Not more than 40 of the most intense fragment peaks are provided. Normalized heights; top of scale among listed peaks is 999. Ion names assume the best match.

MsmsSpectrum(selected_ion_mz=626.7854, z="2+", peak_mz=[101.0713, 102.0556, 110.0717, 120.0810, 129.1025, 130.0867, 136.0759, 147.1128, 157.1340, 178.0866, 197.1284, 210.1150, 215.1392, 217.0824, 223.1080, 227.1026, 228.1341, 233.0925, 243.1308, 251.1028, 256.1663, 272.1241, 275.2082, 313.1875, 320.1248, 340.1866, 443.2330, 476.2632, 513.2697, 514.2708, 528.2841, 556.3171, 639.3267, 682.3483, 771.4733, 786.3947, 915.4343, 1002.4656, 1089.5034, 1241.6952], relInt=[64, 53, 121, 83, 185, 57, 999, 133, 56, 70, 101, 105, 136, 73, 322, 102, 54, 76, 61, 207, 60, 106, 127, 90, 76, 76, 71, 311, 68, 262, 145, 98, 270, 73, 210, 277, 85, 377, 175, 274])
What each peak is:
  476.2632 y4
  639.3267 y5
  786.3947 y6
  915.4343 y7
  1002.4656 y8
  1089.5034 y9
  251.1028 b2
  233.0925 b2-H2O
  320.1248 b3-H2O
  223.1080 a2
  217.0824 int(SE)
  102.0556 immonium E
  120.0810 immonium F
  136.0759 immonium Y
Leading candidate: YSSEFYGPFR
Estimated confidence: 99%
Modifications: none
Molecular formula: C60H77N13O17
Monoisotopic mass: 1251.5560 Da
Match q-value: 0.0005

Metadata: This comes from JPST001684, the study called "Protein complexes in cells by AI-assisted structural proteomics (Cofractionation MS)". The material is from Bacillus subtilis subsp. subtilis str. 168. Protein digestion was performed with trypsin. These spectra were measured on Q Exactive.